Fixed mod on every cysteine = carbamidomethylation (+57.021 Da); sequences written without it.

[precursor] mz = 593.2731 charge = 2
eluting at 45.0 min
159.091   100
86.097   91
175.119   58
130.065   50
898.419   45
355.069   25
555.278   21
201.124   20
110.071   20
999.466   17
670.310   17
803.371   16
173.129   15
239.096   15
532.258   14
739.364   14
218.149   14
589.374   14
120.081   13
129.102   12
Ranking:
1) WTDLDGWHR (99%)
Formula: C54H72N16O15 | Calculated monoisotopic mass: 1184.5363 Da | Share of listed intensity explained: 62% | Bonds covered: 5 of 8 | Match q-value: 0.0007 | Observed mass: 1184.532 Da
Interpreted peaks: immonium L/I = 86.097, immonium H = 110.071, immonium W = 159.091, y1 = 175.119, y4 = 555.278, y5 = 670.310, y7 = 898.419, y8 = 999.466

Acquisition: Species sampled: Microbacterium sp. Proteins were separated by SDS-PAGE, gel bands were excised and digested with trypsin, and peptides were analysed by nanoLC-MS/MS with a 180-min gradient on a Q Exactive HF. The sample: strain: HG3. Digest: trypsin. The instrument used was Q Exactive HF.